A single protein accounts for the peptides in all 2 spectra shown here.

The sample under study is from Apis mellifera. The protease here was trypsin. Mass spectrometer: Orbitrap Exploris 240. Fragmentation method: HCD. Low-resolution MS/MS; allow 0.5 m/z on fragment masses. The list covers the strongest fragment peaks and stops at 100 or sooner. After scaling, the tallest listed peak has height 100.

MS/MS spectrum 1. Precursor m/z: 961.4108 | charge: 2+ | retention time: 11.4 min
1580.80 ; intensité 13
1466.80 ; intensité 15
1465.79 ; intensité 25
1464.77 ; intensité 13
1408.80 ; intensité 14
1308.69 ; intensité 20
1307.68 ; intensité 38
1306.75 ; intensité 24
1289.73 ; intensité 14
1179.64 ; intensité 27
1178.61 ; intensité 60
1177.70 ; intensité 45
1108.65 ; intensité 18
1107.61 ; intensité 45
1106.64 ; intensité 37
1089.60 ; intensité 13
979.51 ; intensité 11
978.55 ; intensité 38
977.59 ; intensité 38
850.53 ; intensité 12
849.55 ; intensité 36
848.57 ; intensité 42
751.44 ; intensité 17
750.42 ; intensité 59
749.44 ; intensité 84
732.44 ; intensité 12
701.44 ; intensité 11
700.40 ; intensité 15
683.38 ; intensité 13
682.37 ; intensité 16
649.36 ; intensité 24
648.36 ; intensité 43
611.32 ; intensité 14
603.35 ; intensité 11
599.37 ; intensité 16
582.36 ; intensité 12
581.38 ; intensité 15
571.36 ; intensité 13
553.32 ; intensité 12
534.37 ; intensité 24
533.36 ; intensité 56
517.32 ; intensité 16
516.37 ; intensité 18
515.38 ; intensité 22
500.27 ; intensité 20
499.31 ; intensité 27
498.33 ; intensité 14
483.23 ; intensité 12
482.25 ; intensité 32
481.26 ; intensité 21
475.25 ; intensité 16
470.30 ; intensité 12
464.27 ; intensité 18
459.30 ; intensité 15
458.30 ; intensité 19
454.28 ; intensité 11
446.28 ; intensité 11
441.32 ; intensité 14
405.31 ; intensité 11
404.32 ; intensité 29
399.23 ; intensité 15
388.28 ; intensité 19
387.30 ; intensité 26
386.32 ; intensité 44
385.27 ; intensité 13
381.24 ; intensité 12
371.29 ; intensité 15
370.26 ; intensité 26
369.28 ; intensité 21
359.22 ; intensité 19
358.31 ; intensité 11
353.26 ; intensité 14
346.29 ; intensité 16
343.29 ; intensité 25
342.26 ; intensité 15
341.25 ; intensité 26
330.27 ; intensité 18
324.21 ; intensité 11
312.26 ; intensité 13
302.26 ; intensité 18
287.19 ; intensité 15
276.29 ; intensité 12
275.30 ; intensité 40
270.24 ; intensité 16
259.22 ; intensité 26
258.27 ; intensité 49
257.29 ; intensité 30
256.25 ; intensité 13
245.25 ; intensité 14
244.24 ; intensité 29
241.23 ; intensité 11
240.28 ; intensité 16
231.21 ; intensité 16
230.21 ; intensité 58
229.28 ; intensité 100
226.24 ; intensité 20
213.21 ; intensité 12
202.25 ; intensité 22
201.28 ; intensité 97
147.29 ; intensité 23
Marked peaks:
147.29,y1
201.28,a2
229.28,b2
257.29,y2-H2O
258.27,y2-NH3
275.30,y2
343.29,b3
386.32,y3-H2O
404.32,y3
405.31,y3 isotope
441.32,b4-NH3
458.30,b4
498.33,b5-NH3
515.38,b5
533.36,y4
534.37,y4 isotope
599.37,b6-NH3
648.36,y5
732.44,y6-NH3
749.44,y6
848.57,y7
977.59,y8
1089.60,y9-NH3
1106.64,y9
1177.70,y10
1306.75,y11
1464.77,y13
Best hit: VENDGTEAEEVTDEEQK
Confidence: 0.99
Alternative assignments: none in contention

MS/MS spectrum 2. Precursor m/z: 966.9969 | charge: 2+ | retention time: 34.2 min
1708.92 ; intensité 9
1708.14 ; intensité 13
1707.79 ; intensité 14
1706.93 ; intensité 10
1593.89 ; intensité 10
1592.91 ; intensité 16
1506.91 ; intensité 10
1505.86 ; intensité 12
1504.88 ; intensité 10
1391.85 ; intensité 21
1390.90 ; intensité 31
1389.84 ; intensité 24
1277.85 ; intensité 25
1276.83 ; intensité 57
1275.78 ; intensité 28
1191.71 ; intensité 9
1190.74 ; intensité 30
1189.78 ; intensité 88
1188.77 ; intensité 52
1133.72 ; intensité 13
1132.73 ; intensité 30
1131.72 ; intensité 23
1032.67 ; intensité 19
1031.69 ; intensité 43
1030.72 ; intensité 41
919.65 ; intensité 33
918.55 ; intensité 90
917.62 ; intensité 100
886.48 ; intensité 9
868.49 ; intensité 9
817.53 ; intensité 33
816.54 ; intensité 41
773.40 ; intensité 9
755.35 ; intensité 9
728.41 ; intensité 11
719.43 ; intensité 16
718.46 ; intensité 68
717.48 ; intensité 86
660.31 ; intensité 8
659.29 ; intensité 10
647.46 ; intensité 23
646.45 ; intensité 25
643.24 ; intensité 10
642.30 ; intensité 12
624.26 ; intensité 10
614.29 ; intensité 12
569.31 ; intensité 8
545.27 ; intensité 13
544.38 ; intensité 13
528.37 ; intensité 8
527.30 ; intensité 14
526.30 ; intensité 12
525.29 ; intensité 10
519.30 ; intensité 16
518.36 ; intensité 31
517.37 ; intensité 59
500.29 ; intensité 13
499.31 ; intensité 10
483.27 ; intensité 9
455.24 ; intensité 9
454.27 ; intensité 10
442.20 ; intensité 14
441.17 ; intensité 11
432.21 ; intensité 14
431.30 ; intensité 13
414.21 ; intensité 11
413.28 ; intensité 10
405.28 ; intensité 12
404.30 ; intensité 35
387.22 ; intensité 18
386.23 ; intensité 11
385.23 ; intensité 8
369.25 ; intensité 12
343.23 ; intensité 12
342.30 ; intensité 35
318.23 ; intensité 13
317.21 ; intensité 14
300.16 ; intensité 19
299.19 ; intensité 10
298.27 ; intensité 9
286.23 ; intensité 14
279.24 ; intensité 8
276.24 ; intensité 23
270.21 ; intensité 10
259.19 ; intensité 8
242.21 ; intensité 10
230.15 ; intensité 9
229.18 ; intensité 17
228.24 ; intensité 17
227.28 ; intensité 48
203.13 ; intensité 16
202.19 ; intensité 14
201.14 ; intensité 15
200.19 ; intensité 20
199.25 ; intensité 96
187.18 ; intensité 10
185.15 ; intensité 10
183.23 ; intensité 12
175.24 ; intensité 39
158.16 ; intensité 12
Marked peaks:
158.16,y1-NH3
175.24,y1
199.25,a2
227.28,b2
259.19,y2-NH3
276.24,y2
342.30,b3
404.30,y3
405.28,y3 isotope
517.37,y4
526.30,b5-H2O
544.38,b5
646.45,y5
717.48,y6
728.41,b7-NH3
816.54,y7
886.48,b9-NH3
917.62,y8
1030.72,y9
1131.72,y10
1188.77,y11
1275.78,y12
1389.84,y13
1504.88,y14
1706.93,y16
Best hit: LLDSDNSGTITVAELQTR
Confidence: 0.99
Alternative assignments: none in contention

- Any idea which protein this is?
  Glucosidase 2 subunit beta (552747, A0A7M7TFY7).

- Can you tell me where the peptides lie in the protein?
  LLDSDNSGTITVAELQTR (235-252), VENDGTEAEEVTDEEQK (335-351).

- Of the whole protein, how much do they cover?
  Of 526 residues, they cover 35 (7%).